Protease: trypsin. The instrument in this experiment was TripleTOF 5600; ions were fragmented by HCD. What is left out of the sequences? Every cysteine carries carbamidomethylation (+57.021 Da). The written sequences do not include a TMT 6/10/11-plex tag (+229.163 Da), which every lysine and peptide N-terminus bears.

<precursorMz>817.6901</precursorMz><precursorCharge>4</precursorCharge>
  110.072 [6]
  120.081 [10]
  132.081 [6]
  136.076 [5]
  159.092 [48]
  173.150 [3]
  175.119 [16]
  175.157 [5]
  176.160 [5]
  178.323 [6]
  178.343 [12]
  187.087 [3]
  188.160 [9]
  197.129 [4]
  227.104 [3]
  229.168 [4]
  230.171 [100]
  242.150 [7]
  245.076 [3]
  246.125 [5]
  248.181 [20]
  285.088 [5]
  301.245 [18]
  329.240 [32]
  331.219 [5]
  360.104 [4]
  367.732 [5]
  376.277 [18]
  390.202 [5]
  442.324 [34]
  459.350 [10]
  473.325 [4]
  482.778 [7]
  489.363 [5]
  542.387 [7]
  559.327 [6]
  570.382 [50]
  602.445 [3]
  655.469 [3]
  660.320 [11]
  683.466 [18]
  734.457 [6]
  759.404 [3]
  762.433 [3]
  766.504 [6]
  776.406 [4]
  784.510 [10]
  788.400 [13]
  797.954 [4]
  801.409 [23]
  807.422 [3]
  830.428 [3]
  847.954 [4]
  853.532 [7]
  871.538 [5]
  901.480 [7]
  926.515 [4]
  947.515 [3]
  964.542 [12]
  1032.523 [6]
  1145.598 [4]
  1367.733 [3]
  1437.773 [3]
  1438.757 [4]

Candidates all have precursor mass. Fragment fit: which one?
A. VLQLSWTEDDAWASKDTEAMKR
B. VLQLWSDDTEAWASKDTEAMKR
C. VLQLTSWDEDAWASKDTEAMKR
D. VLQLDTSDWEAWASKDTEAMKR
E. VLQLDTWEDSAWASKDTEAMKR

Answer: C (VLQLTSWDEDAWASKDTEAMKR). The matched b and y ions number 12 for A, 12 for B, 14 for C, 12 for D and 12 for E.

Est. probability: 99%
Fragment annotation:
* 159.09 = immonium W
* 175.12 = y(1)
* 230.17 = whole tag
* 242.15 = internal LQ
* 245.08 = internal DE
* 301.25 = a(1)
* 329.24 = b(1)
* 360.10 = internal DED
* 367.73 = y(4)++
* 442.32 = b(2)
* 482.78 = y(6)++
* 542.39 = a(3)
* 570.38 = b(3)
* 655.47 = a(4)
* 683.47 = b(4)
* 734.46 = y(4)
* 762.43 = y(9)++
* 766.50 = b(5)-H2O
* 784.51 = b(5)
* 797.95 = y(10)++
* 853.53 = b(6)-H2O
* 871.54 = b(6)
* 926.52 = y(12)++
* 947.52 = y(6)-NH3
* 964.54 = y(6)